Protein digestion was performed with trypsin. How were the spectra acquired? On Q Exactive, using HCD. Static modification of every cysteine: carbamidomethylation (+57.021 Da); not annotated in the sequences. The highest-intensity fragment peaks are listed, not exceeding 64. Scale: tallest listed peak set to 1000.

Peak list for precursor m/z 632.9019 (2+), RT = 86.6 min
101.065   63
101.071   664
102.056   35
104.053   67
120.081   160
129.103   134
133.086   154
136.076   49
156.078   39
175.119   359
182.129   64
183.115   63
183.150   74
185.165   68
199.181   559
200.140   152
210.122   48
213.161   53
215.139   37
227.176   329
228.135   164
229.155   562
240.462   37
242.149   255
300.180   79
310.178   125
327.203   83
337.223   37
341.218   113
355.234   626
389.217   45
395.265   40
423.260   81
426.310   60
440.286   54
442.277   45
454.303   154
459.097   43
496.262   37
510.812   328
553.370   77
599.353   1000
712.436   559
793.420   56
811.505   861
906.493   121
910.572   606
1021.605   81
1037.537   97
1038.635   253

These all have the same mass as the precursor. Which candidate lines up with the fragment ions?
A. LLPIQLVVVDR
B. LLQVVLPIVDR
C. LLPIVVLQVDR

Best fit: B

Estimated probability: 99%
Fragment matches:
101.071  immonium Q
175.119  y1+
185.165  VL-CO internal
199.181  a2+
200.140  QV-CO internal
213.161  VL internal
227.176  b2+
228.135  QV internal
242.149  LQ internal
300.180  y5++
327.203  QVV internal
337.223  b3-H2O+
341.218  LQV internal
355.234  b3+
389.217  y3+
426.310  a4+
440.286  LQVV internal
454.303  b4+
510.812  y9-H2O++
553.370  b5+
599.353  y5+
712.436  y6+
811.505  y7+
910.572  y8+
1021.605  y9-NH3+
1038.635  y9+